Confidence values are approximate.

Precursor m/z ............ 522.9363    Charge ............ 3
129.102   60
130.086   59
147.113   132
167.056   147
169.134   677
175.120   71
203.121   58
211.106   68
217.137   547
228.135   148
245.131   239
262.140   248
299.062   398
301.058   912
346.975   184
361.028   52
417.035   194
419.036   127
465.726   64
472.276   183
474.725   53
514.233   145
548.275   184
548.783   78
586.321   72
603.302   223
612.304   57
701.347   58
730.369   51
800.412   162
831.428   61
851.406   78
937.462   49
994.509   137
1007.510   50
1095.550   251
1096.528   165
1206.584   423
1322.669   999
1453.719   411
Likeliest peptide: LMVQTGHVDNPIDK (very strong)
Mass error: -0.1 ppm | Explained intensity: 56% | Cleavages seen: 12 of 13 | Precursor neutral mass: 1565.787 Da
Assigned peaks:
y1-H2O+	129.102
y1-NH3+	130.086
y1+	147.113
a2+	217.137
int VQ	228.135
b2+	245.131
y2+	262.140
y4+	472.276
b10++	548.275
y5+	586.321
y11-H2O++	603.302
y11++	612.304
y6+	701.347
y7+	800.412
y8+	937.462
y9+	994.509
y10+	1095.550
y11-NH3+	1206.584
y12+	1322.669
y13+	1453.719

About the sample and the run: The study's record names Spodoptera frugiperda and Trichoplusia ni. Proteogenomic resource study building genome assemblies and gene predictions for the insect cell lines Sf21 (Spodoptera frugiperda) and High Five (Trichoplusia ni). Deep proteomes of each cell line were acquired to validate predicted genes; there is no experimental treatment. Experimental condition: strain: High Five; material: cells; extract: tryptic peptides, high pH reversed-phase prefractionated; method: MaxQuant Andromeda peak list, HCD FTMS. Protein digestion was performed with trypsin. The peak lists were processed by MaxQuant, which moves fragments of known charge to their 1+ m/z.